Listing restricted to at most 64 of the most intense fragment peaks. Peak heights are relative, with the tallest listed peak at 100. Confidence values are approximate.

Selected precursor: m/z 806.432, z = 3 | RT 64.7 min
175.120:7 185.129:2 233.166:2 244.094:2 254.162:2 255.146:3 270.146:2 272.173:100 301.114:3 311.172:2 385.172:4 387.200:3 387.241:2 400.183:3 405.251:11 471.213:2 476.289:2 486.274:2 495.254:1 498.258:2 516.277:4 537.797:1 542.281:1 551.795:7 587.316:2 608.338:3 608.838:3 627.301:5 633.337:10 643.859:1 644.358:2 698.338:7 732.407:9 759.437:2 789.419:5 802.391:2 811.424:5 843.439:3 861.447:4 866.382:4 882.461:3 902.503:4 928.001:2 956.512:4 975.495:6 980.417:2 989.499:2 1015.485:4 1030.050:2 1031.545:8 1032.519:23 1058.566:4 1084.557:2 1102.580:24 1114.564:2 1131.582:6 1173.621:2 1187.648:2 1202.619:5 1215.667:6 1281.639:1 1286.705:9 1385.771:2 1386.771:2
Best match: KYIPATDIEAIAVGNEVFVDPR [almost certain]
PTMs: none
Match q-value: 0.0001
Order taken from the database: K1-I3, P4-D7
Assignments: y1 = 175.12; AI internal = 185.13; NE internal = 244.09; y2-H2O = 254.16; y2-NH3 = 255.15; PAT internal = 270.15; y2 = 272.17; GNE internal = 301.11; PATD internal = 385.17; y3 = 387.20; b3-H2O = 387.24; VGNE internal = 400.18; b3 = 405.25; y4 = 486.27; PATDI internal = 498.26; b9²⁺ = 516.28; b10²⁺ = 551.80; b11²⁺ = 608.34; b11²⁺ isotope = 608.84; PATDIE internal = 627.30; y5 = 633.34; b12²⁺ = 643.86; y6 = 732.41; b7 = 789.42; b16²⁺ = 843.44; y7 = 861.45; b8 = 902.50; y8 = 975.50; y9-NH3 = 1015.49; b9 = 1031.55; y9 = 1032.52; b10 = 1102.58; y10-NH3 = 1114.56; y10 = 1131.58; y11 = 1202.62; b11 = 1215.67; b12 = 1286.71; b13 = 1385.77; b13 isotope = 1386.77

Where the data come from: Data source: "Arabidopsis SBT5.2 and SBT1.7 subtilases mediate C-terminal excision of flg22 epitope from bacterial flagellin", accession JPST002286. The sample: organism: Arabidopsis thaliana; strain: Columbia; material: submerged culture medium; genotype: wild type; medium: B5 liquid medium with 1% sucrose; extract: Lys-C/trypsin digest. Digested with trypsin. Instrument = Q Exactive; fragmentation = HCD.